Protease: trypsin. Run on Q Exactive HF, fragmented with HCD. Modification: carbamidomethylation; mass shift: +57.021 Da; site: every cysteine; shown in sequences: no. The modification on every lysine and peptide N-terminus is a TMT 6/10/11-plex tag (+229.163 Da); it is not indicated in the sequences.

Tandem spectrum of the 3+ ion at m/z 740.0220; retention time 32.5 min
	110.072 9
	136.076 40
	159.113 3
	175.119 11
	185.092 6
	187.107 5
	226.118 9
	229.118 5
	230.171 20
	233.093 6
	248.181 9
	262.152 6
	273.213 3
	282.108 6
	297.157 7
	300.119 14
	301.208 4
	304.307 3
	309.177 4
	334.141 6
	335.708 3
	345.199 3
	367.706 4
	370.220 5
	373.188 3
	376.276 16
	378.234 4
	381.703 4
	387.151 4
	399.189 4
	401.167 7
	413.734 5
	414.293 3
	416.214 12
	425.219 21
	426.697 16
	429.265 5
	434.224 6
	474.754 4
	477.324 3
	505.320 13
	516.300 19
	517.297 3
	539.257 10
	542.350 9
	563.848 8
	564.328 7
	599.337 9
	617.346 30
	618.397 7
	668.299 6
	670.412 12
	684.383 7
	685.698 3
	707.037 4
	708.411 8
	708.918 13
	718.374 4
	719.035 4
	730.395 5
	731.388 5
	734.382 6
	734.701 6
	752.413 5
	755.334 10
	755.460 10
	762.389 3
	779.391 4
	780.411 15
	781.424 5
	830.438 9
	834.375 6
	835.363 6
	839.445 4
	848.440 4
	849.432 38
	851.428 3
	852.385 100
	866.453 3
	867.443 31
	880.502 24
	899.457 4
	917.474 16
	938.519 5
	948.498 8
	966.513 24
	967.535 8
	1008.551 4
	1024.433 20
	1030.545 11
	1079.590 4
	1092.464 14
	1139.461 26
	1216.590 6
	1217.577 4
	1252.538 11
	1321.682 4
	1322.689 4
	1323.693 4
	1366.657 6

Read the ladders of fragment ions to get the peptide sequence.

A precursor at m/z 740.0220 with charge 3+ means a neutral mass of 2217.044 Da.

y-ion series, C-terminus onward, starting at 19.018 (water plus a proton):
y1 175.119: +156.101 = R
y2 262.152: +87.033 = S
y3 425.219: +163.067 = Y
y4 539.257: +114.038 = N
y5 668.299: +129.042 = E
y6 755.334: +87.035 = S
y7 852.385: +97.051 = P
y9 1024.433: +172.048 = possibly D + G (order not shown)
y10 1139.461: +115.028 = D
y11 1252.538: +113.077 = L/I
End of the y ladder to MH+: 965.51 = a stretch that the mass alone does not identify

From the N-terminus, the b series, with one proton (1.007) as its origin:
b? 516.300: +515.293 = a stretch that the mass alone does not identify
b? 617.346: +101.046 = T
b? 780.411: +163.065 = Y
b? 867.443: +87.032 = S
b? 966.513: +99.070 = V
b? 1079.590: +113.077 = L/I
b? 1366.657: +287.067 = a stretch that the mass alone does not identify

Sequence with mass gaps: [515.293]TYSVLD[172.048]PSENYSR. Read L as L or I.

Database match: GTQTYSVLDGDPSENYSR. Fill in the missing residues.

515.293 Da is (+229.16)-GTQ, whose residues add up to 515.291.
172.048 Da is GD, whose residues add up to 172.048.
The whole peptide comes to 2217.039 Da, against 2217.044 measured.

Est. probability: 99%
Fragment annotation:
m/z 175.119: y1 +R
m/z 262.152: y2 +S
m/z 425.219: y3 +Y
m/z 539.257: y4 +N
m/z 668.299: y5 +E
m/z 755.334: y6 +S
m/z 852.385: y7 +P
m/z 426.697: y7 2+
m/z 1024.433: y9 +GD
m/z 1139.461: y10 +D
m/z 1252.538: y11 +L
m/z 516.300: b3 +GTQ
m/z 617.346: b4 +T
m/z 780.411: b5 +Y
m/z 867.443: b6 +S
m/z 966.513: b7 +V
m/z 1079.590: b8 +L
m/z 1366.657: b11 +DGD
m/z 834.375: y7-H2O
m/z 835.363: y7-NH3
m/z 599.337: b4-H2O
m/z 762.389: b5-H2O
m/z 849.432: b6-H2O
m/z 948.498: b7-H2O
m/z 752.413: a5
m/z 839.445: a6
m/z 938.519: a7
m/z 159.113: int. SV-CO
m/z 185.092: int. PS
m/z 187.107: int. SV
m/z 229.118: int. LD
m/z 282.108: int. DPS-H2O
m/z 300.119: int. DPS
m/z 401.167: int. LDGD
m/z 136.076: imm Y
m/z 230.171: intact tag